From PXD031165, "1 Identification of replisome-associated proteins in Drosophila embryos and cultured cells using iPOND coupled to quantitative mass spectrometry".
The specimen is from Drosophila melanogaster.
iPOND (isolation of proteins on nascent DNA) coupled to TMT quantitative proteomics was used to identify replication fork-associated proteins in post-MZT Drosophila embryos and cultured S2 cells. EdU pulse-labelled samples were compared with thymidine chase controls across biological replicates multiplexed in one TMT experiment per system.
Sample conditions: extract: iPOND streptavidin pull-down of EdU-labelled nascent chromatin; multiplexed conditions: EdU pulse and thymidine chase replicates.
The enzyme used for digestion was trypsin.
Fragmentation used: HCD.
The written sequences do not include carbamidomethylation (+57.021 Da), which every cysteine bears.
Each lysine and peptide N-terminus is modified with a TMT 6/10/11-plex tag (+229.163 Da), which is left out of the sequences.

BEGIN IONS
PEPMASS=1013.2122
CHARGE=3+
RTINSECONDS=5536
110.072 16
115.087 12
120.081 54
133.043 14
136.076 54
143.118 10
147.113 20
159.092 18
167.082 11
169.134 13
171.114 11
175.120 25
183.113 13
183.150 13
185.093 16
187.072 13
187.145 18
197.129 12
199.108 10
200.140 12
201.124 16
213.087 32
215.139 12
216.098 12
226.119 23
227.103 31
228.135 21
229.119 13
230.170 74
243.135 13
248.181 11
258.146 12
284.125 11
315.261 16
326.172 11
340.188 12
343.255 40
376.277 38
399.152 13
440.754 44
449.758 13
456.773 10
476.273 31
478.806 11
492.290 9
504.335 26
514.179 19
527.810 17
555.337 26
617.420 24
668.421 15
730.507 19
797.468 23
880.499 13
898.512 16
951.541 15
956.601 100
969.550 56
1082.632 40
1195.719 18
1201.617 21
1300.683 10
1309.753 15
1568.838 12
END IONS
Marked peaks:
376.277  y1
504.335  y2
617.420  y3
730.507  y4
956.601  y6
478.806  y6^2
1568.838  y12
343.255  b1
555.337  b3
668.421  b4
797.468  b5
898.512  b6
969.550  b7
1082.632  b8
1195.719  b9
1309.753  b10
880.499  b6-18
951.541  b7-18
315.261  a1
284.125  internal PDA
326.172  internal PDL
340.188  internal PEL
399.152  internal PDAD
514.179  internal PDADD
133.043  imm. C(cam)
230.170  whole tag
Best candidate: IPDLETALLNCPDADDVPELLQK
Confidence: confident
Chemical formula: C128[13C]8H223N29[15N]2O44S | Monoisotopic mass: 3036.6095 Da | Share of listed intensity explained: 49% | Bond coverage: 15 of 22 | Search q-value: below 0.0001 | Source protein: 3-hydroxyisobutyryl-CoA hydrolase, mitochondrial (Hibch, Q86BP1) | Residues: 227-249 | Taxon: Drosophila melanogaster | Observed mass: 3036.615 Da | Residues whose order the peaks leave open: P2-D3, P12-V17, P18-E19